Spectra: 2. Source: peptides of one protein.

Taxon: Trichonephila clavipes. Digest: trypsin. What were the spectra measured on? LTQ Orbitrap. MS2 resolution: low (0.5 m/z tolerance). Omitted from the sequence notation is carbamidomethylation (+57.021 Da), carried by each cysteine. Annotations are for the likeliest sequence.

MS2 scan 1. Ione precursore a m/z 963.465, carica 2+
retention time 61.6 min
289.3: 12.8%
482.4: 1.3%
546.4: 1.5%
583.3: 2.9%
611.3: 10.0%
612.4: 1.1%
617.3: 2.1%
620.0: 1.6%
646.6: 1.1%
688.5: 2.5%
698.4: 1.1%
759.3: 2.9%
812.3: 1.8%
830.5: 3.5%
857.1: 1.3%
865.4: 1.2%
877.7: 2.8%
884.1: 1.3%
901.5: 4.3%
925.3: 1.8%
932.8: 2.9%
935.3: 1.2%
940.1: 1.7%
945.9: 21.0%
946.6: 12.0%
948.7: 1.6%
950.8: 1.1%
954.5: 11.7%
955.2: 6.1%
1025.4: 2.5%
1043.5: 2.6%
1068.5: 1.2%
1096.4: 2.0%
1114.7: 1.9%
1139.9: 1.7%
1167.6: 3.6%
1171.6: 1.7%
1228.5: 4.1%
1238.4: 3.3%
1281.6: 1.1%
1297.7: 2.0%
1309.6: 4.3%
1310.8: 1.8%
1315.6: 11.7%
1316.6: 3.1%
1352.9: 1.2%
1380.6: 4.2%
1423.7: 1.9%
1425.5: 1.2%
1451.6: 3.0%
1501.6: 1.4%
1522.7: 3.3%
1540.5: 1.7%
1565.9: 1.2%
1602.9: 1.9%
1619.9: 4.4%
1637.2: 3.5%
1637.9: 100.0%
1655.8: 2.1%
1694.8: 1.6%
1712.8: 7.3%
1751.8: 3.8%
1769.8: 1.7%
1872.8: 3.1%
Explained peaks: 289.3 is y3 | 617.3 is y7 | 688.5 is y8 | 759.3 is y9 | 830.5 is y10 | 901.5 is y11 | 1043.5 is y13 | 1315.6 is y17 | 1655.8 is y21 | 1712.8 is y22 | 611.3 is b7 | 1025.4 is b13 | 1167.6 is b15 | 1309.6 is b17 | 1380.6 is b18 | 1451.6 is b19 | 1522.7 is b20 | 1637.9 is b21 | 1751.8 is b23 | 1297.7 is y17-18 | 865.4 is b11-18 | 583.3 is a7 | 612.4 is b7 iso1 | 1310.8 is b17 iso1 | 1316.6 is y17 iso1
Peptide call: GRGPGGESGGAAAAAAAAAADGGR (very strong)

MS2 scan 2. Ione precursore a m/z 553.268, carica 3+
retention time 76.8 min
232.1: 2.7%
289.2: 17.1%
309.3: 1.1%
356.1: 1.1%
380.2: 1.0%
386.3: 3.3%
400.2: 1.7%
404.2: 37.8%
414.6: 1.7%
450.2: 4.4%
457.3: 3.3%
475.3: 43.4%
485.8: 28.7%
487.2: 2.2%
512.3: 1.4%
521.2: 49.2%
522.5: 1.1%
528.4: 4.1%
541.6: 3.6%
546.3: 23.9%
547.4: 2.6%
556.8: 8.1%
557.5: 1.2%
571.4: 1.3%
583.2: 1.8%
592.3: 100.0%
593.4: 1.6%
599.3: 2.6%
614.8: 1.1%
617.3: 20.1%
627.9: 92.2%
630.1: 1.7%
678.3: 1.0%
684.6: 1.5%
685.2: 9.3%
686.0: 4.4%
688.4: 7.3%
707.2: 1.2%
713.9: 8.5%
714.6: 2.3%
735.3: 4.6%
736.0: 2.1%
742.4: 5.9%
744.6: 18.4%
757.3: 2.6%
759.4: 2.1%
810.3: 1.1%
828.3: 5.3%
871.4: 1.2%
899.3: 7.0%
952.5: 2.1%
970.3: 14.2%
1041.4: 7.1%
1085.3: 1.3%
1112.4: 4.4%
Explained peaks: 232.1 is y2 | 289.2 is y3 | 404.2 is y4 | 475.3 is y5 | 546.3 is y6 | 617.3 is y7 | 688.4 is y8 | 759.4 is y9 | 744.6 is y19^2 | 757.3 is b10 | 828.3 is b11 | 899.3 is b12 | 450.2 is b12^2 | 970.3 is b13 | 485.8 is b13^2 | 1041.4 is b14 | 521.2 is b14^2 | 1112.4 is b15 | 556.8 is b15^2 | 592.3 is b16^2 | 627.9 is b17^2 | 685.2 is b18^2 | 713.9 is b19^2 | 386.3 is y4-18 | 457.3 is y5-18 | 599.3 is y7-18 | 735.3 is y19-18^2 | 952.5 is b13-18
Peptide call: GLGGGSDAAAAAAAAAADGGR (very strong)

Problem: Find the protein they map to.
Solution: Major ampullate spidroin 3B variant 2 (MaSp3B2, A0A8X7BMF5).